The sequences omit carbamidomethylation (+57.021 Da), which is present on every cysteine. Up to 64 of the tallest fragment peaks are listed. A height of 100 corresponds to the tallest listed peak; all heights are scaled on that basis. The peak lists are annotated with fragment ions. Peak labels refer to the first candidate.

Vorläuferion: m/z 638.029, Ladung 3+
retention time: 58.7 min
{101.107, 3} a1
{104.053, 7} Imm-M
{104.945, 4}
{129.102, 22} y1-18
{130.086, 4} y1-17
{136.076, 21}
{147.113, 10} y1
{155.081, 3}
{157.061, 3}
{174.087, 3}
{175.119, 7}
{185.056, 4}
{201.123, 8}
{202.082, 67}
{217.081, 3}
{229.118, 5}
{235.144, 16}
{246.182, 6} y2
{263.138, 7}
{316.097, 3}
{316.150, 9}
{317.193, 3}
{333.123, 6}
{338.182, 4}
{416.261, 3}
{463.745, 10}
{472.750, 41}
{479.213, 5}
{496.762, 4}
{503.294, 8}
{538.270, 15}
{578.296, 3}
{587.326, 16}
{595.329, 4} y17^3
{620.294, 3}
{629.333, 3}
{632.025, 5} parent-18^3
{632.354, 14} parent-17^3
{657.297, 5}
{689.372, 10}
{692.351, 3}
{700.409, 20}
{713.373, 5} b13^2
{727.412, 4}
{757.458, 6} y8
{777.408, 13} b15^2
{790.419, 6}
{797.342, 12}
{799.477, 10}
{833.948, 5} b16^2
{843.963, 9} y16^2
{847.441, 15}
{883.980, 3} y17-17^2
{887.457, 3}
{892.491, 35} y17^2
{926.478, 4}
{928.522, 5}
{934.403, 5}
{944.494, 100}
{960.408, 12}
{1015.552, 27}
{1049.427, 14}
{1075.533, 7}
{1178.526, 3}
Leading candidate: KPGMTREELIGVNAGIVK [0.90]
PTMs: none | Intensity explained: 21% | Precursor neutral mass: 1911.065 Da | Residues the ladder does not order: G3-I10, G11-N13, A14-G15
Looks chimeric with: SNMPGTWSVAAR (2+, m/z 638.81): y1 175.12, b2 202.08, y3 317.19, b3 333.12, y4 416.26, y5 503.29, y6 689.37, y7 790.42, y8 847.44, y9 944.49, y10 1075.53

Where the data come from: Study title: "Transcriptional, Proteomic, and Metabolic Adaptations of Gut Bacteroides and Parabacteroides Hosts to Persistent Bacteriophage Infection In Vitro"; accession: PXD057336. Proteolysis: trypsin. Mass spectrometer: Orbitrap Exploris 480. Fragmentation method: HCD.